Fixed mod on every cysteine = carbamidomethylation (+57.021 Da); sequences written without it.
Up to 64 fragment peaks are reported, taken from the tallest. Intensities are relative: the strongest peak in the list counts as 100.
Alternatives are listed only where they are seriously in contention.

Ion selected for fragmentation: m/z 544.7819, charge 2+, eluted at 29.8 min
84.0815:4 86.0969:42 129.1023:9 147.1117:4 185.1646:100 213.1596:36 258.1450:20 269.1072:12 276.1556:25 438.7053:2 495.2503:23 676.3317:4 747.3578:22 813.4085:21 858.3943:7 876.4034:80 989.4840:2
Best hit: VIEAERDEK 99%
Calculated mass: 1087.5510 Da; Error: -1.6 ppm; Bond coverage: 6 of 8; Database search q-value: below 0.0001; Protein: Uncharacterized protein (PP_5488, A0A140FW42); Position in protein: 152-160; Organism: Pseudomonas putida
Explained peaks:
a2 185.1646
y7 876.4034
imm. L/I 86.0969
b2 213.1596
y2 276.1556
y8++ 495.2503
y6 747.3578
b7 813.4085
y2-H2O 258.1450
y1-H2O 129.1023
y7-H2O 858.3943
y1 147.1117
imm. K-NH3 84.0815
y5 676.3317
y7++ 438.7053
y8 989.4840

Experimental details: Source organism: Pseudomonas putida KT2440. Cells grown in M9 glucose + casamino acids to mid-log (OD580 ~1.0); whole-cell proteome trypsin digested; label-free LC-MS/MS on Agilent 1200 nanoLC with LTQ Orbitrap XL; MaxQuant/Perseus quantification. Recorded for this sample: strain: PaW85 (KT2440 isogenic); material: whole cells; genotype: wild type; medium: M9 glucose + casamino acids; time: mid-log phase. The digesting enzyme was trypsin. MS instrument: LTQ Orbitrap XL.